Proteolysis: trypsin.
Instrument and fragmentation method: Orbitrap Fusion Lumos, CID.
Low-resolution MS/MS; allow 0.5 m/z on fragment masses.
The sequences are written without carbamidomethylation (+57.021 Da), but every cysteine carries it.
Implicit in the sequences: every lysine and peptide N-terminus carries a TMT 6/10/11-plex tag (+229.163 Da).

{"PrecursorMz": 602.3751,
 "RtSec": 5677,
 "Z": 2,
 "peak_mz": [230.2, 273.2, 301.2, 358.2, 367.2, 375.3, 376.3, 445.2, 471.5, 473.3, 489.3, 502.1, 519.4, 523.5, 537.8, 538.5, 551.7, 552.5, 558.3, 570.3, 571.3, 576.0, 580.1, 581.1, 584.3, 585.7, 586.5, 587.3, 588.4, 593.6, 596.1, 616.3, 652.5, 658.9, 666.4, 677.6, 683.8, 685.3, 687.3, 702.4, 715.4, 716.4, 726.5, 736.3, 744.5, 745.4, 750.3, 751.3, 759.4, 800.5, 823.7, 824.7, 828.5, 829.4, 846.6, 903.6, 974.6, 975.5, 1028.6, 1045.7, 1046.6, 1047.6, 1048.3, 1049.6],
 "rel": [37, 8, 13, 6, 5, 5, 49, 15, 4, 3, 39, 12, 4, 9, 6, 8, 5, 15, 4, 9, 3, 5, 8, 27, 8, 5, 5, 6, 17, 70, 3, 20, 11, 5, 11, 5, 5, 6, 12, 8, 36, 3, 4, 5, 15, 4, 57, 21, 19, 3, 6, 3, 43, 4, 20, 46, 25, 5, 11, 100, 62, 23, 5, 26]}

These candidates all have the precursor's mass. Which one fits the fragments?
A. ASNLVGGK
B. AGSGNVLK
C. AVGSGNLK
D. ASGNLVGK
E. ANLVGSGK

B, that is, AGSGNVLK. b and y ions that find a matching peak: 6 for A, 14 for B, 6 for C, 6 for D and 4 for E.

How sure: secure, 99%
Peaks accounted for:
| m/z | ion |
|---|---|
| 376.3 | y1 |
| 489.3 | y2 |
| 588.4 | y3 |
| 702.4 | y4 |
| 759.4 | y5 |
| 846.6 | y6 |
| 903.6 | y7 |
| 301.2 | b1 |
| 445.2 | b3 |
| 502.1 | b4 |
| 616.3 | b5 |
| 715.4 | b6 |
| 828.5 | b7 |
| 570.3 | y3-H2O |
| 273.2 | a1 |
| 800.5 | a7 |
| 593.6 | p-H2O^2+ |
| 716.4 | b6 isotope |